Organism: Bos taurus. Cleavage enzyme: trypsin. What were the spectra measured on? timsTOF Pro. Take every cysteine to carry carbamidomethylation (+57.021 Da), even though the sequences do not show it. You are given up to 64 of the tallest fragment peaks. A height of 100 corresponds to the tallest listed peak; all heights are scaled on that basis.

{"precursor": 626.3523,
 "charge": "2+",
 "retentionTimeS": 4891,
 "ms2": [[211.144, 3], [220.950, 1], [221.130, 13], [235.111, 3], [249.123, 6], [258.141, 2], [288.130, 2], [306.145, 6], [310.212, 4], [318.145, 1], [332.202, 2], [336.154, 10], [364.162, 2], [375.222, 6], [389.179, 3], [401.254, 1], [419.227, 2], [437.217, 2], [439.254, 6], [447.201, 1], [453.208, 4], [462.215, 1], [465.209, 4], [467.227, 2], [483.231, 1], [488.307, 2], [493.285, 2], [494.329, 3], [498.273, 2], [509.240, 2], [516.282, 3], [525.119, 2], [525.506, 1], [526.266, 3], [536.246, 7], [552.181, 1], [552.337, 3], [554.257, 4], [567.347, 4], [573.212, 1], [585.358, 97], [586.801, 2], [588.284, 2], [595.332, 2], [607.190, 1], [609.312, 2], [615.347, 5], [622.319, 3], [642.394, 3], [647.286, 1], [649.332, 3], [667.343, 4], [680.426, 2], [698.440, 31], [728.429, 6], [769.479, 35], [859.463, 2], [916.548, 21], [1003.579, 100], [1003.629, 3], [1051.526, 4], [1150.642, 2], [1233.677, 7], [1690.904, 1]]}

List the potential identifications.
TFSFAIPLVEK
ID confidence: 0.99

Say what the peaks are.
IP internal 211.144; a2 221.130; b2 249.123; y2-H2O 258.141; SFA internal 306.145; PLV internal 310.212; b3-H2O 318.145; b3 336.154; y3 375.222; SFAI internal 419.227; PLVE internal 439.254; FSFA internal 453.208; b4-H2O 465.209; y4 488.307; y9-H2O 2+ 493.285; a5 526.266; b5-H2O 536.246; b5 554.257; y5-H2O 567.347; y5 585.358; b6-H2O 649.332; b6 667.343; y6-H2O 680.426; y6 698.440; y7 769.479; b8-H2O 859.463; y8 916.548; y9 1003.579; y10 1150.642